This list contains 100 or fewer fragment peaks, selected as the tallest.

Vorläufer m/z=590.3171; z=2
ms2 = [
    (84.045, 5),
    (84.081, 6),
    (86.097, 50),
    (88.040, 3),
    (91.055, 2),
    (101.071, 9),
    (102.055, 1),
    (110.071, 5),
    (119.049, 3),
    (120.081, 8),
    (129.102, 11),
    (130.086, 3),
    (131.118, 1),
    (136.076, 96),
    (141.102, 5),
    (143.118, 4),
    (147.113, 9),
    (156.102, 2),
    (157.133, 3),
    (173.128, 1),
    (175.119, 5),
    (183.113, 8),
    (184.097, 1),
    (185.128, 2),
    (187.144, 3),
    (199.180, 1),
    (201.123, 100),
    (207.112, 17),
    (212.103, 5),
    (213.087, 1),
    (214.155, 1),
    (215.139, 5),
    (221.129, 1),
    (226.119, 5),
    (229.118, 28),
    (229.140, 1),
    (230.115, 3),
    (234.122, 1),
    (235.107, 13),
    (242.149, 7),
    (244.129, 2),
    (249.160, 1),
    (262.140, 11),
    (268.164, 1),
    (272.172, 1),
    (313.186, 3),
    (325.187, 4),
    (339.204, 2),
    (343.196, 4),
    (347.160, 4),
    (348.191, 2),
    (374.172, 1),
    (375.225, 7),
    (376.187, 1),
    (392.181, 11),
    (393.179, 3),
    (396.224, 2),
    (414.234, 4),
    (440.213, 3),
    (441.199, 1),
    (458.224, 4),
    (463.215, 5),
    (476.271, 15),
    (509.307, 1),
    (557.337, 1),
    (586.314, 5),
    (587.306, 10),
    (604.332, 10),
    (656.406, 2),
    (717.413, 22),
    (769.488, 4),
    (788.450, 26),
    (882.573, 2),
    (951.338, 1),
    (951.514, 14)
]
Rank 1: DLYAIQTLDK (99%)
Formula: C53H86N12O18 | Theoretical neutral mass: 1178.6183 Da | Share of listed intensity explained: 86% | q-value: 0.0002 | Observed mass: 1178.620 Da
Annotated peaks: {"imm. Q-NH3": 84.05, "imm. K-NH3": 84.08, "imm. L/I": 86.10, "a1": 88.04, "imm. Q": 101.07, "y1-H2O": 129.10, "y1-NH3": 130.09, "imm. Y": 136.08, "y1": 147.11, "int. AI-CO": 157.13, "int. AI": 185.13, "int. TL-CO": 187.14, "a2": 201.12, "int. YA-CO": 207.11, "int. QT-H2O": 212.10, "int. IQ-CO": 214.16, "int. TL": 215.14, "b2": 229.12, "int. QT": 230.12, "int. YA": 235.11, "int. IQ": 242.15, "y2-H2O": 244.13, "y2": 262.14, "int. AIQ": 313.19, "int. IQT-H2O": 325.19, "int. IQT": 343.20, "int. LYA": 348.19, "b3-H2O": 374.17, "y3": 375.23, "b3": 392.18, "int. AIQT": 414.23, "int. QTLD": 458.22, "b4": 463.22, "y4": 476.27, "y5-H2O": 586.31, "y5-NH3": 587.31, "y5": 604.33, "y6": 717.41, "y7": 788.45, "y8": 951.51}

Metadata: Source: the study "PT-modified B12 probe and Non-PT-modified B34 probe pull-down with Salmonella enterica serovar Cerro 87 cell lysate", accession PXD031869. Organism: Salmonella enterica subsp. enterica serovar Cerro. Experimental condition: strain: Cerro 87; material: cell lysate pull-down; medium: LB; treatment: PT-modified DNA probe B12 pull-down. enzyme=trypsin. The mass spectrometer was Q Exactive.